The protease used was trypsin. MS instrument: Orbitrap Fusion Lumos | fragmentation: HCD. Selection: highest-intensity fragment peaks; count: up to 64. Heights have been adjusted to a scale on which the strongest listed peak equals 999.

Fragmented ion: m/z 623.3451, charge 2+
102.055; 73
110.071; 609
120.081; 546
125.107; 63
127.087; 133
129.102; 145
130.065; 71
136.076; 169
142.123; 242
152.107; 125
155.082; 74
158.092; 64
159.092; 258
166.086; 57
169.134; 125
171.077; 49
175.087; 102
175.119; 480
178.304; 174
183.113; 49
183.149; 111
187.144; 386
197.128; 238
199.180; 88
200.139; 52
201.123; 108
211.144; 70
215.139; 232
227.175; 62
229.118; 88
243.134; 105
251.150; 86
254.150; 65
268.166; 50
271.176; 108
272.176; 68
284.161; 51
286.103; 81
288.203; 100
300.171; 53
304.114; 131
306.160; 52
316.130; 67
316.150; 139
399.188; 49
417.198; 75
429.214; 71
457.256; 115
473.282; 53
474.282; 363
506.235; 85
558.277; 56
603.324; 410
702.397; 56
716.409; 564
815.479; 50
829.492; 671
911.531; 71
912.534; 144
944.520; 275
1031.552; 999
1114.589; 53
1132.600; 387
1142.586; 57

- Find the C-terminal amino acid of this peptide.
  That is arginine (R).

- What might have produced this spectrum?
  LTSDLLEWIR 0.99

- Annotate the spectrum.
  175.12 is y1; 288.20 is y2; 474.28 is y3; 603.32 is y4; 716.41 is y5; 829.49 is y6; 944.52 is y7; 1031.55 is y8; 1132.60 is y9; 215.14 is b2; 417.20 is b4; 158.09 is y1-NH3; 271.18 is y2-NH3; 457.26 is y3-NH3; 1114.59 is y9-H2O; 197.13 is b2-H2O; 284.16 is b3-H2O; 399.19 is b4-H2O; 187.14 is a2; 199.18 is int LL-CO; 201.12 is int DL-CO; 227.18 is int LL; 229.12 is int DL; 243.13 is int LE; 272.18 is int WI-CO; 286.10 is int TSD-H2O; 300.17 is int WI; 304.11 is int TSD; 316.13 is int EW; 316.15 is int SDL; 429.21 is int LEW; 102.06 is imm(E); 159.09 is imm(W)

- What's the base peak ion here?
  The signal at m/z 1031.552 corresponds to y8, namely the last 8 residues (SDLLEWIR), charge 1+.

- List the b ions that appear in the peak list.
  b2 and b4.

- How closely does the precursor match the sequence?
  The error is -0.7 ppm, given a calculated m/z of 623.3455.